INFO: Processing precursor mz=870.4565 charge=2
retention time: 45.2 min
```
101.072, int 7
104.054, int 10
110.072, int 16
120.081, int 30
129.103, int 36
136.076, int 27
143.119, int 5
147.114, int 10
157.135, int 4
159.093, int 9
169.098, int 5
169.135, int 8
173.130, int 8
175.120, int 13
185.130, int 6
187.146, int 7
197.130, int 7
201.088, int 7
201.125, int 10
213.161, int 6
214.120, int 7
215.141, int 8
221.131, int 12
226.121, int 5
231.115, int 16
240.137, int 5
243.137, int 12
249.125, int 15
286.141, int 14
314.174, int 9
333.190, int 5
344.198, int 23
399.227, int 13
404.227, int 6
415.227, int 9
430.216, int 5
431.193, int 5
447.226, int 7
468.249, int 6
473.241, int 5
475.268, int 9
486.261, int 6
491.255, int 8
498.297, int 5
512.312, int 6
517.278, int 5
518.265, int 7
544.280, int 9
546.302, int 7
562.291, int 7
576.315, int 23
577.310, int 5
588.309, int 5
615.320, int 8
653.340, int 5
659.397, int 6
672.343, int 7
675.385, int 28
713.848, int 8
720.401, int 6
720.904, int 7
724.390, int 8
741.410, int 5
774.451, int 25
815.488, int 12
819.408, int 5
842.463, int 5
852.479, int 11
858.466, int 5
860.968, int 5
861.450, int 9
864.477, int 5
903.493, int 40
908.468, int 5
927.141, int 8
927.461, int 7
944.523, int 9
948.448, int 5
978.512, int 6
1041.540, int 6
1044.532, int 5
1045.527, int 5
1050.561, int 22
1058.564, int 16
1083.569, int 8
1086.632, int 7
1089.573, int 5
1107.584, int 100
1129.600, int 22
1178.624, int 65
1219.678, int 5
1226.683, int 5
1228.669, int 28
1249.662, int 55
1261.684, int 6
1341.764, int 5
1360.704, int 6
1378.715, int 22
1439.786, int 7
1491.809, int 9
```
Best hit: FTLEAAGFEVVTAATGR
Match probability: 99%
Mods: none; Theoretical neutral mass: 1738.8890 Da; Mass error: +5.4 ppm; Bond coverage: 14 of 16; Protein's organism: Nitratidesulfovibrio vulgaris; Measured neutral mass: 1738.898 Da
Marked peaks: 120.081 imm F; 173.130 VT-CO internal; 175.120 y1; 187.146 TL-CO internal; 197.130 TL-H2O internal; 201.088 EA internal; 201.125 VT internal; 215.141 TL internal; 221.131 a2; 231.115 b2-H2O; 243.137 LE internal; 249.125 b2; 314.174 LEA internal; 333.190 y3; 344.198 b3-H2O; 404.227 y4; 473.241 b4-H2O; 475.268 y5; 491.255 b4; 517.278 y10-NH3²⁺; 544.280 b5-H2O; 562.291 b5; 576.315 y6; 615.320 b6-H2O; 672.343 b7-H2O; 675.385 y7; 774.451 y8; 819.408 b8-H2O; 861.450 parent-H2O²⁺; 903.493 y9; 948.448 b9-H2O; 1050.561 y10; 1089.573 y11-H2O; 1107.584 y11; 1178.624 y12; 1249.662 y13; 1360.704 y14-H2O; 1378.715 y14

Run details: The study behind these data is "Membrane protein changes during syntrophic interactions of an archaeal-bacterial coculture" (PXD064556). The study's record names Nitratidesulfovibrio vulgaris str. Hildenborough and Methanococcus maripaludis S2. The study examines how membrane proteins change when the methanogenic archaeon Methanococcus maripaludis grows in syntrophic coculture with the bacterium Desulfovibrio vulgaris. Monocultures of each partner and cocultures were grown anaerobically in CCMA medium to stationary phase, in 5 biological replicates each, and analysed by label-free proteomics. Conditions of this sample: material: whole cells; medium: CCMA medium, anaerobic, 37 °C; time: stationary phase. The enzyme used for digestion was trypsin. MS instrument: Orbitrap Exploris 480 | fragmentation: HCD.